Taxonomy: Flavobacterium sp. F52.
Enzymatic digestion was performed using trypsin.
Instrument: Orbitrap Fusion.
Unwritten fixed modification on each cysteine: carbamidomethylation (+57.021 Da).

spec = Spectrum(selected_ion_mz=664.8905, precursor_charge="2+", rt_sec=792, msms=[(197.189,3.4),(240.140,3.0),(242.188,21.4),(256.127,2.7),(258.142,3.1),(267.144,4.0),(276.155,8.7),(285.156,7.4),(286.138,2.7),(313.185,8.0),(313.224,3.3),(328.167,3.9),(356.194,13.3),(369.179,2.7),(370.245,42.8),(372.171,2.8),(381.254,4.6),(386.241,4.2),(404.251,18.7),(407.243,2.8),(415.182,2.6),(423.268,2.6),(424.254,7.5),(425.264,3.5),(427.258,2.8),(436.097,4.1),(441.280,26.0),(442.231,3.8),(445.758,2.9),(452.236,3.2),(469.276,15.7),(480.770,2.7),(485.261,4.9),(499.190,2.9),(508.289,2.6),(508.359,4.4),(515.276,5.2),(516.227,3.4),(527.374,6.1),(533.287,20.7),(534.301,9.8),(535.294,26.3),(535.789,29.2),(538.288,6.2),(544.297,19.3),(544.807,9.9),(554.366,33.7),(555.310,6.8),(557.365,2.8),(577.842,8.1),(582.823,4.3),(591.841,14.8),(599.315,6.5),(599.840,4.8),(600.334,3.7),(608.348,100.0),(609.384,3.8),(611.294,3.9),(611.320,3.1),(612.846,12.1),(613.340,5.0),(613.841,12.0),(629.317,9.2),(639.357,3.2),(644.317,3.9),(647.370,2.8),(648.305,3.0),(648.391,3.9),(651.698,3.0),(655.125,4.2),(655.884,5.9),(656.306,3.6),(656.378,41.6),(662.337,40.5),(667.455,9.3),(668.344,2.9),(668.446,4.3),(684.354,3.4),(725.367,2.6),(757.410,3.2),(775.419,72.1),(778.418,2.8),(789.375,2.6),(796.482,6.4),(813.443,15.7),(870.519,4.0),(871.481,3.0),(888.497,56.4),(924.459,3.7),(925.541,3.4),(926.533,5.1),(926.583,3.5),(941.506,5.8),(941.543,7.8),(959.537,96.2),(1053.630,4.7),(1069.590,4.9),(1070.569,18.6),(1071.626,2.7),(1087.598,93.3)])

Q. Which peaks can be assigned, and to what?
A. 242.188 b2, 258.142 y2-H2O, 276.155 y2, 313.185 QAI internal, 370.245 b3, 386.241 y3-H2O, 404.251 y3, 423.268 b4-H2O, 424.254 b4-NH3, 427.258 AILE internal, 441.280 b4, 485.261 ILEE internal, 515.276 y4-H2O, 516.227 EEKE internal, 533.287 y4, 535.294 y9-H2O^2, 535.789 y9-NH3^2, 544.297 y9^2, 554.366 b5, 591.841 b10^2, 599.840 y10-NH3^2, 608.348 y10^2, 644.317 y5-H2O, 655.884 prec-H2O^2, 656.378 prec-NH3^2, 662.337 y5, 667.455 b6, 757.410 y6-H2O, 775.419 y6, 796.482 b7, 871.481 y7-NH3, 888.497 y7, 925.541 b8, 941.543 y8-H2O, 959.537 y8, 1053.630 b9, 1069.590 y9-H2O, 1070.569 y9-NH3, 1087.598 y9

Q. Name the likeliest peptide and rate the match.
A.
1. LKQAILEEKEK (prob. 99%)

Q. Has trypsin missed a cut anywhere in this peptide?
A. No cut occurred after K2 and K9, so the count is 2.

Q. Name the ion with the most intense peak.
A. For m/z 608.348, the assignment is y10^2: the last 10 residues (KQAILEEKEK), charge 2+.